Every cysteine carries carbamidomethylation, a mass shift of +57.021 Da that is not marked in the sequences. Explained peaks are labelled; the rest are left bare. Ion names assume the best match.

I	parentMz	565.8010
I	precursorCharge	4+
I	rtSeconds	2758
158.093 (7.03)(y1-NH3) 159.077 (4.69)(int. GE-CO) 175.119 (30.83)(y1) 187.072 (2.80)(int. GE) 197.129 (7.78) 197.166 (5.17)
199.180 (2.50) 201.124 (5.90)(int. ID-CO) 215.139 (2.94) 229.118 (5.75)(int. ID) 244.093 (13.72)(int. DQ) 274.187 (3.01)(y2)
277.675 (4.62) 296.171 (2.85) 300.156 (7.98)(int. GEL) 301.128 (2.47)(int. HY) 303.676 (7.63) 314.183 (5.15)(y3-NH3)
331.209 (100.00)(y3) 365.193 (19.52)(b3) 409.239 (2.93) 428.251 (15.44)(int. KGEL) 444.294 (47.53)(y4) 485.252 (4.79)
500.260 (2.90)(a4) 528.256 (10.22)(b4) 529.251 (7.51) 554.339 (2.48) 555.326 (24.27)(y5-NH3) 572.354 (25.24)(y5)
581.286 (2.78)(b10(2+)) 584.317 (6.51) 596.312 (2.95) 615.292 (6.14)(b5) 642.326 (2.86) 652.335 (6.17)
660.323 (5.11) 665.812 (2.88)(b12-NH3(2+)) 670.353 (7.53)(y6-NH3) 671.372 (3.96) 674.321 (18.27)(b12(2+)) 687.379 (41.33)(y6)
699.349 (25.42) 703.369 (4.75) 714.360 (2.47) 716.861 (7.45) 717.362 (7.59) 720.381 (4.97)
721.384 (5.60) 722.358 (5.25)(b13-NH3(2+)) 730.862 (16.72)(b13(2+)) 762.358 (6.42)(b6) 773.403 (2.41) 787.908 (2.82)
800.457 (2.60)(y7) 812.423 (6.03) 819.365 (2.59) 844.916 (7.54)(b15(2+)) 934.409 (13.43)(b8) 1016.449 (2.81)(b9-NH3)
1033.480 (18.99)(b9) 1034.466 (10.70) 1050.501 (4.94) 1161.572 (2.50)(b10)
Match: LNHYSFGDVKGELIDQLGVR [confident]
Calculated mass: 2259.1648 Da
Explained intensity: 75%
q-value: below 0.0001
Precursor neutral mass: 2259.175 Da
Order not shown by the fragments: L1-H3, G7-D8, G11-E12

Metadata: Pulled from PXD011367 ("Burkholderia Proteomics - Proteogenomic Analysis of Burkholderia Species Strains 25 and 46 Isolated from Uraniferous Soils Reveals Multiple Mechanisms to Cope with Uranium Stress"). The material is from Burkholderia sp. H5.7(2011). Sample conditions: strain: SRS-46; genome: SAMN08567954; material: cells; treatment: uranyl nitrate; dose: 1000 µM uranium; time: 1 day; medium: 4 M medium with 0.04% yeast extract. The sample was digested using trypsin. Source instrument: Q Exactive.